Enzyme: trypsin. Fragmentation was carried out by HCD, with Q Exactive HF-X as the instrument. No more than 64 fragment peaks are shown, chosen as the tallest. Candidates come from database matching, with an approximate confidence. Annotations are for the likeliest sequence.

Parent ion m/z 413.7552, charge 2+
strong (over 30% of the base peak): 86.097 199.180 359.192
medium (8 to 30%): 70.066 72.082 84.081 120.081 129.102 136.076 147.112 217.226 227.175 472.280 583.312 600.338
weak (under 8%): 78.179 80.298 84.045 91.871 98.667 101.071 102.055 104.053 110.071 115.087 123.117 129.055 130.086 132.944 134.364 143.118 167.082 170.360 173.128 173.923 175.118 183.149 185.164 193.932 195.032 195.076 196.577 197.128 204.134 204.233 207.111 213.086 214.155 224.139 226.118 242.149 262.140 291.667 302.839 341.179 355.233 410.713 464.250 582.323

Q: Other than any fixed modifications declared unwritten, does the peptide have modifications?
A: No, none to report.

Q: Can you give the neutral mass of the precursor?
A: Using (m/z − 1.00728) × 2, the mass is 825.496 Da.

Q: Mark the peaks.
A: y1+ +K 147.112, y2+ +D 262.140, y3+ +P 359.192, y4+ +L 472.280, y5+ +Q 600.338, b2+ +LL 227.175, b3+ +Q 355.233, y1-H2O+ 129.102, y1-NH3+ 130.086, y3-H2O+ 341.179, y5-H2O+ 582.323, y5-NH3+ 583.312, y5-H2O++ 291.667, a2+ 199.180, int. PD 213.086, int. LQ-CO 214.155, int. LQ 242.149, imm P 70.066, imm Q-NH3 84.045, imm K-NH3 84.081, imm L/I 86.097, imm Q 101.071

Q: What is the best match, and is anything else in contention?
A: LLQLPDK, 0.98